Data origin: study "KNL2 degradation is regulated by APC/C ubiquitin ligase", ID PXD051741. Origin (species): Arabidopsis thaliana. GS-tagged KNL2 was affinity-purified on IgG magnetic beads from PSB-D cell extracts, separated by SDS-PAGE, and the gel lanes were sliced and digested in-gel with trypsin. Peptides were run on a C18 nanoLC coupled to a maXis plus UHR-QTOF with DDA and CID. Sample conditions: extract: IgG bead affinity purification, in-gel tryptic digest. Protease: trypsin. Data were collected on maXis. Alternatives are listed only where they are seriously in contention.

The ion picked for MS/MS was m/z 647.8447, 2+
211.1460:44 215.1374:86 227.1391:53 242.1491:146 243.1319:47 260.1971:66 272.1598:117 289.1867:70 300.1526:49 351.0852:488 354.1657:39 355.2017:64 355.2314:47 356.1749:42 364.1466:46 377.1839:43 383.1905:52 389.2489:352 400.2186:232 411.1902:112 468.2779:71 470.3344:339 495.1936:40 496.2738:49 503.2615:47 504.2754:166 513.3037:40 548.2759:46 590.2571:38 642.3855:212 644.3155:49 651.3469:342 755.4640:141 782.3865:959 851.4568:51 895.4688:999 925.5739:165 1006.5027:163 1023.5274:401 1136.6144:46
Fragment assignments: 215.14 (internal TL), 242.15 (internal LQ), 272.16 (b3), 355.23 (internal LQI), 364.15 (internal FDT), 383.19 (b4-NH3), 389.25 (y3), 400.22 (b4), 495.19 (internal MFDT), 496.27 (b5-NH3), 503.26 (y8-H2O++), 504.28 (y4), 513.30 (b5), 651.35 (y5), 782.39 (y6), 895.47 (y7), 1006.50 (y8-NH3), 1023.53 (y8), 1136.61 (y9)
Call: SALQIMFDTLR
Reliability: near certain, 99%
Could also be: none close
Precursor mass error: -0.2 ppm | Measured neutral mass: 1293.675 Da | Stretches of unproven order: S1-A2, T9-R11